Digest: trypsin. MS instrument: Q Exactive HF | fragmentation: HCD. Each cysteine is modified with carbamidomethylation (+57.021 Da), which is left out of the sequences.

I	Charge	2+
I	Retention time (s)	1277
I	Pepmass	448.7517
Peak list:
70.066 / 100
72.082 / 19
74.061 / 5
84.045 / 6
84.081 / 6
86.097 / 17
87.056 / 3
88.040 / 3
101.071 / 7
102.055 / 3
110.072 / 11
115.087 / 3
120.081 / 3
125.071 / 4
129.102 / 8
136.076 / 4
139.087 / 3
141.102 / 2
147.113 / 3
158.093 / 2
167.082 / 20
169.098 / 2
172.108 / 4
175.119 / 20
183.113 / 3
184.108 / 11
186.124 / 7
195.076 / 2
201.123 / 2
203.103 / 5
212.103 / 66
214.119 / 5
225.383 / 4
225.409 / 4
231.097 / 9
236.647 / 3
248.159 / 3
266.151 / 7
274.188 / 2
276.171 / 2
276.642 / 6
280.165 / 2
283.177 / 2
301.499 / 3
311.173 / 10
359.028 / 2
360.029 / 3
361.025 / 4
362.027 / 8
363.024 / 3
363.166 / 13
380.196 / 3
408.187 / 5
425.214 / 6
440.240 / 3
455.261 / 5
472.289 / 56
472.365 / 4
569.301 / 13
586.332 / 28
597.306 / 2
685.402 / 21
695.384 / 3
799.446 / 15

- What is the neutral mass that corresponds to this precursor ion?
  895.489 Da, the result of (m/z minus 1.00728) times 2.

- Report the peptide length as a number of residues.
  Residues: 8.

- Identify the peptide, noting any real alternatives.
  PNVNPTVR
Est. probability: 99%

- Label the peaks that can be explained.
  175.119 y1
274.188 y2
472.289 y4
236.647 y4²⁺
586.332 y5
685.402 y6
799.446 y7
212.103 b2
311.173 b3
425.214 b4
158.093 y1-NH3
455.261 y4-NH3
569.301 y5-NH3
195.076 b2-NH3
408.187 b4-NH3
184.108 a2
283.177 a3
440.240 prec-NH3²⁺
183.113 internal-TV-H2O
186.124 internal-NV-CO
201.123 internal-TV
214.119 internal-NV
70.066 immonium P
72.082 immonium V
74.061 immonium T
87.056 immonium N

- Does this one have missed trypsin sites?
  No missed cleavages.

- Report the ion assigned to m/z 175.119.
  The ion y1 accounts for m/z 175.119: the last residue (R), charge 1+.

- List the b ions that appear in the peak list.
  b2, b3 and b4.

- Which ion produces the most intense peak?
  m/z 70.066 = immonium P; the immonium ion of proline.